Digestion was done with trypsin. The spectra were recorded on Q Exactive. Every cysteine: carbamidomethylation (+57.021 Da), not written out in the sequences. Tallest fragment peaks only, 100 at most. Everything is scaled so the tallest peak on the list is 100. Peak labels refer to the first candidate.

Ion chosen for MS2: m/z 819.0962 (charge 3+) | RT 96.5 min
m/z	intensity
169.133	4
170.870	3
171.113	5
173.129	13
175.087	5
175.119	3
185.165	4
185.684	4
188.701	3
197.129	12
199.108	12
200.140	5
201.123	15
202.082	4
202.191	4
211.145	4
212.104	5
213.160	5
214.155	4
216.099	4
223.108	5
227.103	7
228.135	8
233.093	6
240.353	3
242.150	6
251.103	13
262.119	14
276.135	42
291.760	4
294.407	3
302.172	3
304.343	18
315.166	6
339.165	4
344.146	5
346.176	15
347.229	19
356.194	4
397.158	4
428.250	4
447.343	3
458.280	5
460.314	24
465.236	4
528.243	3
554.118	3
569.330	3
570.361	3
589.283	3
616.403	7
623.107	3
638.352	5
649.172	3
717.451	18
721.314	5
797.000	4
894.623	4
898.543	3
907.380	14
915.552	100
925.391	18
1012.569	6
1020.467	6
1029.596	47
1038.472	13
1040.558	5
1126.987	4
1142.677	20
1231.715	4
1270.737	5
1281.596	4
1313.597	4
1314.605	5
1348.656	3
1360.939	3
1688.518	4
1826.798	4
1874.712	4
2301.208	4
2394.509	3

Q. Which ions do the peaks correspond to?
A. GI internal (171.11), SI-CO internal (173.13), VL-CO internal (185.17), PT internal (199.11), IN-CO internal (200.14), SI internal (201.12), SGG internal (202.08), NP internal (212.10), VL internal (213.16), QI-CO internal (214.16), a_2+ (223.11), IN internal (228.14), b_2-H2O+ (233.09), QI internal (242.15), b_2+ (251.10), FQ internal (276.14), SIT internal (302.17), SGGI internal (315.17), b_3-H2O+ (346.18), y_3+ (347.23), QIN internal (356.19), y_9++ (458.28), y_4+ (460.31), b_4+ (465.24), PTTGVL internal (569.33), y_6+ (616.40), y_7+ (717.45), b_10-H2O+ (907.38), y_9+ (915.55), b_10+ (925.39), y_10-NH3+ (1012.57), b_11-H2O+ (1020.47), y_10+ (1029.60), b_11+ (1038.47), y_11+ (1142.68), y_12+ (1270.74), b_13+ (1313.60), b_13+ M+1 (1314.61)

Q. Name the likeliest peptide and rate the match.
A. YSITSGDSGGIFQINPTTGVLSLK (confidence 99%)

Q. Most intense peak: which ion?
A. The peak at m/z 915.552 is y_9+: the last 9 residues (PTTGVLSLK), charge 1+.